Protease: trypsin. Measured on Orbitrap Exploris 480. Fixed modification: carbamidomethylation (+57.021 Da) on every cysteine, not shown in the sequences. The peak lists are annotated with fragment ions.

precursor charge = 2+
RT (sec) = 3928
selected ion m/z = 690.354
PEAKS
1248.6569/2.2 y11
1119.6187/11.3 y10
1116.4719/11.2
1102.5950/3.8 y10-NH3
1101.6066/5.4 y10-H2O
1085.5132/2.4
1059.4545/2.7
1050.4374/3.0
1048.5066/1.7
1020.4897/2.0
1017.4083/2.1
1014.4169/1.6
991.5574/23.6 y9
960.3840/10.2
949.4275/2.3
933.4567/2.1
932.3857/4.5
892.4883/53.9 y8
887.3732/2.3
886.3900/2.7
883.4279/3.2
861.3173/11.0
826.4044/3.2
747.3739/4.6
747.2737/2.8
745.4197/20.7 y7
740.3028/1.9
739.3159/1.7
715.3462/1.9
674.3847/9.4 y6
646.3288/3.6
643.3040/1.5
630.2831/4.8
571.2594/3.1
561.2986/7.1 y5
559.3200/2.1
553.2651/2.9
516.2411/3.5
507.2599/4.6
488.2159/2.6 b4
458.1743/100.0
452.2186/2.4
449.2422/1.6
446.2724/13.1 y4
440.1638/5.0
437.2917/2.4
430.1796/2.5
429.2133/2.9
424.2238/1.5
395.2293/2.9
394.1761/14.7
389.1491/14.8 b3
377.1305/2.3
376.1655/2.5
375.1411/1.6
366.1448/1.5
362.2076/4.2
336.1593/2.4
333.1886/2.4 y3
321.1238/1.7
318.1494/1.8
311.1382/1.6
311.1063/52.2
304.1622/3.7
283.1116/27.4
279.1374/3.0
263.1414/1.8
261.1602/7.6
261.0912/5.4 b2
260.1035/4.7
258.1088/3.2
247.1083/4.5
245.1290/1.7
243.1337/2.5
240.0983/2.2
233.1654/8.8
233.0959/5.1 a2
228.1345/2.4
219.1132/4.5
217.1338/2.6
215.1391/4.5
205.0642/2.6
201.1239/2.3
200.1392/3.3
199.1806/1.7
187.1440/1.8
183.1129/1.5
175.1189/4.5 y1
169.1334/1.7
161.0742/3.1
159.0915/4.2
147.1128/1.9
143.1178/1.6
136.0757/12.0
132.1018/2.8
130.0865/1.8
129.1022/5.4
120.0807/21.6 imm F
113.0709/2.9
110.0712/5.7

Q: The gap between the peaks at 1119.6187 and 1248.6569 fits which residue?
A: The step is 129.0382; glutamate (E) has residue mass 129.0426 and matches it.

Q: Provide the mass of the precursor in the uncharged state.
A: 1378.693 Da, which is the difference m/z − 1.00728 multiplied by 2.

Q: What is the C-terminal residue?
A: The residue is arginine (R).

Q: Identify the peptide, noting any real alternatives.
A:
1. MEQVFALDIGTR [0.99]
Another precursor seems to contribute: KFDEWFGYNGPVNPDER (3+), giving 304.16 = y2; 516.24 = y4; 630.28 = y5; 826.40 = y7; 883.43 = y8